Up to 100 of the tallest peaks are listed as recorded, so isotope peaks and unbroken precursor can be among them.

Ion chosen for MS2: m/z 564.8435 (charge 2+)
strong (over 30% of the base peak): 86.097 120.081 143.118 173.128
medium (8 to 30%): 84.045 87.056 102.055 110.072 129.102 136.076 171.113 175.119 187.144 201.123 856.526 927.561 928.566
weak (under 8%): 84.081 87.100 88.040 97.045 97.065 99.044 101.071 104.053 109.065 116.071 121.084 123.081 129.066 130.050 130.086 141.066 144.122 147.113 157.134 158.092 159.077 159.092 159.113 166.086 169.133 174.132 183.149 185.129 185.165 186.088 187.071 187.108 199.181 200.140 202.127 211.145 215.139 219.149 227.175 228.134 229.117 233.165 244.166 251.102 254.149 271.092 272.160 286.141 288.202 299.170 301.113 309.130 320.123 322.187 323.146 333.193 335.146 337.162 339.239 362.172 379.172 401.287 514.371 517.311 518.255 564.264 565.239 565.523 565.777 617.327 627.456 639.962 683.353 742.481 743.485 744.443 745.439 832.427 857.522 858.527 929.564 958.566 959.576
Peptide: GITINIALWK
How sure: 90%
Molecular formula: C54H89N13O13 | Theoretical neutral mass: 1127.6703 Da | Backbone bonds with an ion: 6 of 9 | Measured neutral mass: 1127.672 Da
Ion assignments: 84.08 [imm K-NH3], 86.10 [imm L/I], 87.06 [imm N], 87.10 [imm L/I M+1], 129.10 [y1-H2O], 130.09 [y1-NH3], 143.12 [a2], 144.12 [a2 M+1], 147.11 [y1], 159.09 [imm W], 171.11 [b2], 244.17 [a3], 254.15 [b3-H2O], 272.16 [b3], 299.17 [NIA internal], 333.19 [y2], 517.31 [y4], 744.44 [y6], 958.57 [y8], 959.58 [y8 M+1]
Probable co-eluting peptide: SLANDLLLLR (2+), giving 175.12 [y1], 201.12 [b2], 288.20 [y2], 401.29 [y3], 514.37 [y4], 627.46 [y5], 742.48 [y6], 856.53 [y7], 927.56 [y8]

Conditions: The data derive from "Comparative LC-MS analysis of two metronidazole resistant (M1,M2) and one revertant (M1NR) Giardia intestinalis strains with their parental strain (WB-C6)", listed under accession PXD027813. Sample from Giardia lamblia ATCC 50803. The protein sample was treated with trypsin for digestion. Which instrument and fragmentation? Q Exactive Plus and HCD.